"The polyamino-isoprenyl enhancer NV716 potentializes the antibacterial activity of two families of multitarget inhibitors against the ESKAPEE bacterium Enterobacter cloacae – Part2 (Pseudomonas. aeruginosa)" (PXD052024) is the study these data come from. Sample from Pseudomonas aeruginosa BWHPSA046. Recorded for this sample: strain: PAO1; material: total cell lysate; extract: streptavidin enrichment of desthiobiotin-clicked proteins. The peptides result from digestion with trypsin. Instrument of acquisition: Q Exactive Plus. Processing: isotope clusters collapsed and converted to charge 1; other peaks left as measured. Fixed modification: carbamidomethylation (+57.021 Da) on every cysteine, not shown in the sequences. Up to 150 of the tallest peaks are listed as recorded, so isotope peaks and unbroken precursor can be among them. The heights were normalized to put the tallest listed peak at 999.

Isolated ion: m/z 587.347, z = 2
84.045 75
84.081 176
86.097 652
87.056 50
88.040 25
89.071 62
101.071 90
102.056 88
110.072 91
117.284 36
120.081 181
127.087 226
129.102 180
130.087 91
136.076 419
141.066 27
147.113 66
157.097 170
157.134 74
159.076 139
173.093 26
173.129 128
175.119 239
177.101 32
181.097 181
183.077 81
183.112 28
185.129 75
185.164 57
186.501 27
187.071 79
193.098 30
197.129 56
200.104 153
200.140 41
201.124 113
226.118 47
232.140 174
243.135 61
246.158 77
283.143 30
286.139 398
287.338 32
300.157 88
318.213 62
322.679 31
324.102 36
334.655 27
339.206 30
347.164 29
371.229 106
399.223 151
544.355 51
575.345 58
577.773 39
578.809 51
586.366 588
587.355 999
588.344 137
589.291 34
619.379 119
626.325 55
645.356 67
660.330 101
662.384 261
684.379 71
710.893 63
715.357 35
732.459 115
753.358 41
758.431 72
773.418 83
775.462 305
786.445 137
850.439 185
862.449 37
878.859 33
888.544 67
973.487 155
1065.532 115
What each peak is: y1 +K 147.113 | y2 +K[+43.0058] 318.213 | y5 +GTV 575.345 | y6 +S 662.384 | y7 +I 775.462 | y8 +I 888.544 | b2 +VG 157.097 | b3 +E 286.139 | b4 +I 399.223 | y1-NH3 130.087 | y6-NH3 645.356 | y7-NH3 758.431 | a2 129.102 | a4 371.229 | int. GEI 300.157 | immonium E-H2O 84.045 | immonium K-NH3 84.081 | immonium L/I 86.097 | immonium E 102.056
Sequence: VGEIISGTVK[+43.0058]K - 0.90
Modified residues: carbamylation on K10 | Elemental formula: C51H92N14O17 | Matched intensity: 32% | Taxon: Pseudomonas aeruginosa | Neutral mass: 1172.679 Da | Order not fixed by the main ion series: V1-G2, G7-V9